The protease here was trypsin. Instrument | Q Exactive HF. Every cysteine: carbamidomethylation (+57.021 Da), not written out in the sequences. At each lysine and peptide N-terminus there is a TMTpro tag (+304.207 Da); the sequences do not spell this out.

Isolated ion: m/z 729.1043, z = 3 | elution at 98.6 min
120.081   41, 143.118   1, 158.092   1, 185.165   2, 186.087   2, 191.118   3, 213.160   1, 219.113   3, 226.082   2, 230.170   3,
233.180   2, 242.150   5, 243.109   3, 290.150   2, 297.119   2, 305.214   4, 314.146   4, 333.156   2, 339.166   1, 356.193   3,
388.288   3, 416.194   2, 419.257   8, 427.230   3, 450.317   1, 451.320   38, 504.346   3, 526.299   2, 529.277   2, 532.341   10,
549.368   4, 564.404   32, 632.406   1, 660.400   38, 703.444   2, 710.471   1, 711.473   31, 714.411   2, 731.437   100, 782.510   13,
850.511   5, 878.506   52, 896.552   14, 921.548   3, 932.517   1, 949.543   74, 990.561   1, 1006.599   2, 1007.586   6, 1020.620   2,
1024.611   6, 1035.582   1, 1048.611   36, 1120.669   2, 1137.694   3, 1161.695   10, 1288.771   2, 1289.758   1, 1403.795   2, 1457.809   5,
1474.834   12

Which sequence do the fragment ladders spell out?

Neutral mass 2184.291 Da (precursor m/z 729.1043, 3+).

y ions in order from the C-terminus, measured from water plus a proton (19.018):
y1 451.320: +432.302 = K(+304.21)
y2 564.404: +113.084 = L/I
y3 711.473: +147.069 = F
y4 782.510: +71.037 = A
y5 896.552: +114.042 = N
y6 1024.611: +128.059 = Q
y7 1137.694: +113.083 = L/I
Spacing between the final y ion and MH+: 1047.60 = an open gap

b series, N-terminal end first, starting from the mass of a proton (1.007):
b1 419.257: +418.250 = N with the terminal +304.21
b2 532.341: +113.084 = L/I
b3 660.400: +128.059 = Q
b4 731.437: +71.037 = A
b5 878.506: +147.069 = F
b6 949.543: +71.037 = A
b7 1048.611: +99.068 = V
b8 1161.695: +113.084 = L/I
b9 1289.758: +128.063 = Q
b10 1403.795: +114.037 = N
b11 1474.834: +71.039 = A
How far from the last b ion to MH+ minus water? 692.45 = an open gap

With a calculated mass of 2184.292 Da, NIQAFAVLQNAFLK is the matched peptide. Caveat: nothing in these steps tells L from I.

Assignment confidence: 0.99
Interpreted peaks:
- 451.320: y1 +K
- 564.404: y2 +L
- 711.473: y3 +F
- 782.510: y4 +A
- 896.552: y5 +N
- 1024.611: y6 +Q
- 1137.694: y7 +L
- 419.257: b1 +N
- 532.341: b2 +I
- 660.400: b3 +Q
- 731.437: b4 +A
- 878.506: b5 +F
- 949.543: b6 +A
- 1048.611: b7 +V
- 1161.695: b8 +L
- 1289.758: b9 +Q
- 1403.795: b10 +N
- 1474.834: b11 +A
- 1007.586: y6-NH3
- 1120.669: y7-NH3
- 714.411: b4-NH3
- 932.517: b6-NH3
- 1457.809: b11-NH3
- 504.346: a2
- 632.406: a3
- 703.444: a4
- 850.511: a5
- 921.548: a6
- 1020.620: a7
- 158.092: internal NA-CO
- 185.165: internal VL-CO
- 186.087: internal NA
- 191.118: internal AF-CO
- 213.160: internal VL
- 219.113: internal AF
- 242.150: internal IQ
- 243.109: internal QN
- 290.150: internal AFA
- 314.146: internal QNA
- 333.156: internal NAF
- 356.193: internal LQN
- 427.230: internal LQNA
- 120.081: imm(F)
- 305.214: whole tag